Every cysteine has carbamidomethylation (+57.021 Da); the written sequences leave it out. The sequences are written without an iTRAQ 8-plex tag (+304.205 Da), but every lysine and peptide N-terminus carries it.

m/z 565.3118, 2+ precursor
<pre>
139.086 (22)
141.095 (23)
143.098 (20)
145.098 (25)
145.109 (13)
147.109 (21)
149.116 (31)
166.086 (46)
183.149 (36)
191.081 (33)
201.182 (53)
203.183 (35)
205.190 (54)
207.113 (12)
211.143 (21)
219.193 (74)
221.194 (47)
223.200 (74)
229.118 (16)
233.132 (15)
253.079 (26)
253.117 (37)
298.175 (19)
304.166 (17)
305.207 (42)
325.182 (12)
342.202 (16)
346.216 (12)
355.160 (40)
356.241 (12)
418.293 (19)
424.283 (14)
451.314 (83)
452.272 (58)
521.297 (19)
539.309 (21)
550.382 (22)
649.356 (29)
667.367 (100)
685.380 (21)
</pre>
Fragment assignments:
y1: 166.086
y2: 253.117
b1: 452.272
b2: 539.309
b3: 667.367
b2-H2O: 521.297
b3-H2O: 649.356
a1: 424.283
internal PLS: 298.175
Peptide: FSQPLSF
Confidence: probable
PTMs: only the fixed ones | Formula: C47[13C]7H80N11[15N]O14 | Calculated mass: 1128.6122 Da | Precursor mass error: -2.8 ppm | Intensity explained: 27% | Cleavages seen: 5 of 6 | Neutral mass: 1128.609 Da | Order not shown by the fragments: P4-L5

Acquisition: Origin (species): Penaeus vannamei. Experimental condition: material: hepatopancreas; treatment: white spot syndrome virus infection; time: 12 h post infection. Digestion enzyme: trypsin. The data come from Q Exactive HF.